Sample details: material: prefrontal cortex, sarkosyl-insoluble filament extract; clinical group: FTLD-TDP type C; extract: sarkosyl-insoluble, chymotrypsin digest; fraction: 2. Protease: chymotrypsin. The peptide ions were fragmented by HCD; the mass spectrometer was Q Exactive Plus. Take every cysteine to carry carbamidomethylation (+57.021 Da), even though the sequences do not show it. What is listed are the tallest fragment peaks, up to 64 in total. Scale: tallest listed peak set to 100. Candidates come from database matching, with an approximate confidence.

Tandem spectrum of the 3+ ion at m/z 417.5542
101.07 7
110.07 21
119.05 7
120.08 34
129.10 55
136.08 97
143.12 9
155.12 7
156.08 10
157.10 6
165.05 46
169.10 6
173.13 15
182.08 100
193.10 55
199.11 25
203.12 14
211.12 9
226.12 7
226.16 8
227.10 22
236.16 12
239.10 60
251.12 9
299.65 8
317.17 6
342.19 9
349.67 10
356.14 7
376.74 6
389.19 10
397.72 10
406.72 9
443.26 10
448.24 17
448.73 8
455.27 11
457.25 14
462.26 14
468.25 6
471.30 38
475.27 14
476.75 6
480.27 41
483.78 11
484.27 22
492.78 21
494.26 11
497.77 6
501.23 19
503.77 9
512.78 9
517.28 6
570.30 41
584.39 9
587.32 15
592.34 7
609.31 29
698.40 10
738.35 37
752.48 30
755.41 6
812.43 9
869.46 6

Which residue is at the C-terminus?
Y, that is, tyrosine.

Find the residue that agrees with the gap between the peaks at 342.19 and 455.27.
Between the peaks lies a gap of 113.08, matching leucine or isoleucine (L/I), for which the residue mass is 113.08.

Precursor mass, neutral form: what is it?
Evaluating 3 × (m/z − 1.00728) gives 1249.641 Da.

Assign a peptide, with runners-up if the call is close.
ARNLDKNTVGY
Probability: 99%
Competing matches: nothing close

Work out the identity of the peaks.
182.08 (y1) | 239.10 (y2) | 342.19 (b3) | 455.27 (b4) | 570.30 (b5) | 698.40 (b6) | 812.43 (b7) | 406.72 (b7^2) | 457.25 (b8^2) | 211.12 (b2-17) | 397.72 (b7-18^2) | 448.24 (b8-18^2) | 448.73 (b8-17^2) | 497.77 (b9-18^2) | 443.26 (int(KNTV)) | 136.08 (Y immonium)

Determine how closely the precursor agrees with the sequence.
m/z (calc) = 417.5544; error = -0.6 ppm.

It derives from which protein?
DnaJ homolog subfamily C member 11 (DNAJC11, Q9NVH1), residues 259 to 269.